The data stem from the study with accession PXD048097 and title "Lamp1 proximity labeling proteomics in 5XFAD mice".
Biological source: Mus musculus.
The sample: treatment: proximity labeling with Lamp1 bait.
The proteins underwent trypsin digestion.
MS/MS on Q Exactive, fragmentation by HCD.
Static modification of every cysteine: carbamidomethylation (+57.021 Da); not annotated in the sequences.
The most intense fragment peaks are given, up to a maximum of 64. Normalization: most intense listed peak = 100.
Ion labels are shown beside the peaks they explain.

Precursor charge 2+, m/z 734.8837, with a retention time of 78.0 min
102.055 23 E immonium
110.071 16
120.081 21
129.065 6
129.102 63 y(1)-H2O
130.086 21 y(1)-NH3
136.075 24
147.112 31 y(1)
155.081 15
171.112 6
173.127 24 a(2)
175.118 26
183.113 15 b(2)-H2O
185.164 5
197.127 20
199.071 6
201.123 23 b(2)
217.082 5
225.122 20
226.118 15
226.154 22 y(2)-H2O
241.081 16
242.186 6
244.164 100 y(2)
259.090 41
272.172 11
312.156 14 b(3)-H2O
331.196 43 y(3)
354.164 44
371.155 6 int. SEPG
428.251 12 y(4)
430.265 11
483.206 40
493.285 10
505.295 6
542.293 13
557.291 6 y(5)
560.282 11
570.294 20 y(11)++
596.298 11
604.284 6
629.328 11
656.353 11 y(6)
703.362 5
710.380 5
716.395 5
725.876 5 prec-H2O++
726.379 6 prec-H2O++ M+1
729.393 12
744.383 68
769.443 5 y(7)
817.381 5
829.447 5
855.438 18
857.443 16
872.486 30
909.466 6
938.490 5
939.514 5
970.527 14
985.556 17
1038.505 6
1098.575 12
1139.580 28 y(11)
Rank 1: LSEPGTDLVEPSPK 99%
PTMs: none; Elemental formula: C64H105N15O24; Error: +4.9 ppm; Protein match: PDZ domain-containing protein 8 (Pdzd8, B9EJ80)